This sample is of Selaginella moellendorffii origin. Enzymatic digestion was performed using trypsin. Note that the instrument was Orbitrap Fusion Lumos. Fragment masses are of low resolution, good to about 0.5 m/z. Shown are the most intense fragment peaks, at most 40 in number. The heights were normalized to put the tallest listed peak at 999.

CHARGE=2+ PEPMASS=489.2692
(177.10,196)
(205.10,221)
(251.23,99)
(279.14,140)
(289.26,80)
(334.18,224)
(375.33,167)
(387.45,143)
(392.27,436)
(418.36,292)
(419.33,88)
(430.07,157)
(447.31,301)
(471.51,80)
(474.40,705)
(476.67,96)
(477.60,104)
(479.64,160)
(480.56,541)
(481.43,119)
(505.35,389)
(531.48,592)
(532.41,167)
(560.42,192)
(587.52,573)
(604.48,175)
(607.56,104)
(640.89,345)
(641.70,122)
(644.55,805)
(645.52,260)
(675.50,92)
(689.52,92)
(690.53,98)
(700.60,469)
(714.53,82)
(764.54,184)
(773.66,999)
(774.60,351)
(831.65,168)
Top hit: GFEIIEAAK (0.99)
Elemental formula: C45H72N10O14
Theoretical neutral mass: 976.5229 Da
Observed mass: 976.524 Da
Interpreted peaks:
b(2)	205.10
y(3)	289.26
b(3)	334.18
y(7)^2	387.45
y(4)	418.36
y(4) M+1	419.33
b(4)	447.31
parent-H2O^2	480.56
y(5)	531.48
y(5) M+1	532.41
b(5)	560.42
y(6)	644.55
y(6) M+1	645.52
b(6)	689.52
y(7)	773.66
y(7) M+1	774.60
b(8)	831.65